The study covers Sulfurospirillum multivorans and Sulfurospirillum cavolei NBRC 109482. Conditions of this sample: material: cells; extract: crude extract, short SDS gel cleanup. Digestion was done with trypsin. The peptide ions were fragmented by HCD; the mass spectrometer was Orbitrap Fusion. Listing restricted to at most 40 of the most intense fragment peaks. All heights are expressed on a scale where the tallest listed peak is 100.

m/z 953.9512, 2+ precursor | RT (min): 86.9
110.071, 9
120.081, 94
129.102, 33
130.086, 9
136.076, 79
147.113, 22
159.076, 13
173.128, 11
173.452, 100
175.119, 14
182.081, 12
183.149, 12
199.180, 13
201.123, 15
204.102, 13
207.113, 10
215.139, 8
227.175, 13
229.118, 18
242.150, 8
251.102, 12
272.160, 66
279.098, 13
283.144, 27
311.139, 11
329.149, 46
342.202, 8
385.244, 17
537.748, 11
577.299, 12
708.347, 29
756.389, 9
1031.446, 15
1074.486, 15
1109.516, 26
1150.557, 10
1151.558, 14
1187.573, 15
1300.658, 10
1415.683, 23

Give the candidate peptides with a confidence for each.
TGLLC[Carbamidomethyl]DNGKDILDYFY
Confidence: very high, 99%

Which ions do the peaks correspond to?
120.08 (immonium F), 136.08 (immonium Y), 159.08 (b_2), 182.08 (y_1), 199.18 (int LL-CO), 201.12 (int DI-CO), 227.18 (int LL), 229.12 (int DI), 251.10 (int DY-CO), 272.16 (b_3), 279.10 (int DY), 311.14 (y_2-H2O), 329.15 (y_2), 342.20 (int DIL), 385.24 (b_4), 537.75 (b_10(2+)), 708.35 (b_13(2+)), 1074.49 (b_10), 1187.57 (b_11), 1300.66 (b_12), 1415.68 (b_13)

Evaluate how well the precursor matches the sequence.
Error +3.1 ppm vs. calculated m/z 953.9482.

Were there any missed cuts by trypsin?
Missed sites: 1, after K9.

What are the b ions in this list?
b2, b3, b4, b10, b11, b12 and b13.